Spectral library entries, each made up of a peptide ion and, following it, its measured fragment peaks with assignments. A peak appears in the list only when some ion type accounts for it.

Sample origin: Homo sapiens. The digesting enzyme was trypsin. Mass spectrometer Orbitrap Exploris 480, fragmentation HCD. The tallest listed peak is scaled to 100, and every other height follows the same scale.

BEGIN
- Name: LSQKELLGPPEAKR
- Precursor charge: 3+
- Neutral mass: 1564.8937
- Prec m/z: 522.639
173.129 = 23 a2
175.119 = 44 y1
201.124 = 22 b2
292.166 = 10 y5-NH3²⁺
300.675 = 13 y5²⁺
349.204 = 41 y6²⁺
377.716 = 12 y7²⁺
600.348 = 100 y5
697.402 = 26 y6
699.411 = 18 b6
726.909 = 18 y13²⁺
754.422 = 41 y7
867.508 = 11 y8
869.508 = 12 b8
END
Match probability: 0.99